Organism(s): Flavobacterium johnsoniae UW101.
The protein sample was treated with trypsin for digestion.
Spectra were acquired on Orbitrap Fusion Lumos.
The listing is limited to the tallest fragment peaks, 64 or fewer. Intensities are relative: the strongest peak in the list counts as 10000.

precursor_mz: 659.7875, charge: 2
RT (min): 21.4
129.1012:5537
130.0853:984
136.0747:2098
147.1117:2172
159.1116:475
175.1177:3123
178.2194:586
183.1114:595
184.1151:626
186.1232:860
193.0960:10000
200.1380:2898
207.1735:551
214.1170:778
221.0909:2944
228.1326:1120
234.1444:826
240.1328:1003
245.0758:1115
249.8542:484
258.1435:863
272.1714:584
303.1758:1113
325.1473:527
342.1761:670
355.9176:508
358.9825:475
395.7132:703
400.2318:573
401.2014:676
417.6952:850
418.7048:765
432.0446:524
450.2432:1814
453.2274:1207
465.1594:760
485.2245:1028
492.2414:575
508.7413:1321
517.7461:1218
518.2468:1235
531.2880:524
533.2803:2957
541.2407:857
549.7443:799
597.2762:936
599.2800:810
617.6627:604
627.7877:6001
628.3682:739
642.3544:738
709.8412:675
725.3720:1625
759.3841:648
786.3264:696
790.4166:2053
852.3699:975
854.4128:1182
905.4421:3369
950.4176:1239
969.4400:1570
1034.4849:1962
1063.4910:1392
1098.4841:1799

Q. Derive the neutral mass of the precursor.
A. With 1.00728 as the proton mass, (m/z − 1.00728) × 2 = 1317.560 Da.

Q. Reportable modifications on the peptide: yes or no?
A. Yes, modified as follows: oxidation on M7.

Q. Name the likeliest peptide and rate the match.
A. GYEDEKM[Oxidation]FQR
Estimated confidence: 99%
Alternative assignments: nothing close

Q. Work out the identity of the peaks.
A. y1 at 175.12, y2 at 303.18, y3 at 450.24, y4 at 597.28, y5 at 725.37, y6 at 854.41, y7 at 969.44, y7 2+ at 485.22, y8 at 1098.48, y8 2+ at 549.74, b2 at 221.09, b4 at 465.16, y4-CH4SO at 533.28, y6-CH4SO at 790.42, y6-H2O 2+ at 418.70, y7-CH4SO at 905.44, y7-CH4SO 2+ at 453.23, y8-CH4SO at 1034.48, y8-CH4SO 2+ at 517.75, a2 at 193.10, precursor-CH4SO 2+ at 627.79, immonium Y at 136.07, y8-CH4SO 2+ isotope at 518.25

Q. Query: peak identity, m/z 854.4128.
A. That peak, m/z 854.4128, is y6: the last 6 residues (EKMFQR), charge 1+.